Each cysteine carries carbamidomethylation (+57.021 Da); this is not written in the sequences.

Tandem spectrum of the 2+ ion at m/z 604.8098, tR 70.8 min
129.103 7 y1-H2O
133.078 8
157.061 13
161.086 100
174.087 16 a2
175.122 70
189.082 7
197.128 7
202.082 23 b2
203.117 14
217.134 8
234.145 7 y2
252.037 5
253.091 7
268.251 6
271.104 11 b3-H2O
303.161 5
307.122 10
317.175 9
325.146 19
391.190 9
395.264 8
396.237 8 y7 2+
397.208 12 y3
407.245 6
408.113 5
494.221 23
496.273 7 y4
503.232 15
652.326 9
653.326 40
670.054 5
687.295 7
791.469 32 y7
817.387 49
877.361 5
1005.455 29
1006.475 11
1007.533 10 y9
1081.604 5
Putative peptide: NSSEPVVVYSK
Confidence in the match: firm
Lower-ranked matches: nothing close
Modified residues: none | Calculated monoisotopic mass: 1207.6085 Da | Bond coverage: 5 of 10 | Source protein: Glutaredoxin domain-containing protein (LOC112280307, A0A2K1KTP0) | Stretches of unproven order: N1-S2, S3-E4, P5-V7, S10-K11

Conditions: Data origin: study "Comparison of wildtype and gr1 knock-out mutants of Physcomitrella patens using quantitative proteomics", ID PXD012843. Derived from Physcomitrium patens. Sample details: material: protonema; treatment: low light; mixed genotypes: wild type background (plastid roGFP2 sensor line) and gr1 knockout. Protease used: trypsin. MS/MS on Q Exactive, fragmentation by HCD.